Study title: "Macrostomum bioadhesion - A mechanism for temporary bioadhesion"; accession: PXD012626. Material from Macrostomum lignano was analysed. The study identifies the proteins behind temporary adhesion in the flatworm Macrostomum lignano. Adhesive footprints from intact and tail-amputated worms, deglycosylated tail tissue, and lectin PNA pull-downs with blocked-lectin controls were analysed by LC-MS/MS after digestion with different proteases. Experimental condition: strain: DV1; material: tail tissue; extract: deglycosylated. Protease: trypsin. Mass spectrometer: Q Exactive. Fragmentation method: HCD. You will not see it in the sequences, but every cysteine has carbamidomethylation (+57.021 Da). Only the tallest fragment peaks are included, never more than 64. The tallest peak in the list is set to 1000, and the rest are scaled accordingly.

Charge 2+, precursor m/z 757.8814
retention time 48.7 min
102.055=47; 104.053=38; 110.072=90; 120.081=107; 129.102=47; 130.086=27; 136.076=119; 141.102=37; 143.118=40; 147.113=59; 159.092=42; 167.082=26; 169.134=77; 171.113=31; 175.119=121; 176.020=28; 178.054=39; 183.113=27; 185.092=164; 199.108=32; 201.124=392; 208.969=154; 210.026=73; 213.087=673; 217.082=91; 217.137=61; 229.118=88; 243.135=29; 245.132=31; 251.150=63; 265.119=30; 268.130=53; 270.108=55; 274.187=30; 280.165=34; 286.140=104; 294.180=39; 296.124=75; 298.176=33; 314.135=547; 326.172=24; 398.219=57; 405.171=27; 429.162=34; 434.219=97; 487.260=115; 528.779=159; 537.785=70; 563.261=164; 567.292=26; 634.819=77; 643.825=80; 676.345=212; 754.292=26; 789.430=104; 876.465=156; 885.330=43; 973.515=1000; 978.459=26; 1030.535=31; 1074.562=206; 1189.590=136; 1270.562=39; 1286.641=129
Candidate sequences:
#1 DLPDTPSLLECVR (almost certain)
Modifications: only the fixed ones; Chemical formula: C64H107N17O23S; Share of listed intensity explained: 76%; Bonds covered: 11 of 12; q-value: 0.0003; Neutral mass: 1513.748 Da
Peak assignments: y8 at 973.515; internal PD at 213.087; internal PDT at 314.135; a2 at 201.124; y5 at 676.345; y9 at 1074.562; y4 at 563.261; internal PS at 185.092; y9-H2O++ at 528.779; y7 at 876.465; y10 at 1189.590; y11 at 1286.641; y1 at 175.119; y8++ at 487.260; y6 at 789.430; internal TPS at 286.140; y3 at 434.219; internal DT at 217.082; b2 at 229.118; y11++ at 643.825; y11-H2O++ at 634.819; internal PDT-H2O at 296.124; y9++ at 537.785; internal TPS-H2O at 268.130; Imm-E at 102.055; a3 at 298.176; internal TP at 199.108; internal TP-CO at 171.113; y2 at 274.187; internal LE at 243.135; internal PS-H2O at 167.082; b3 at 326.172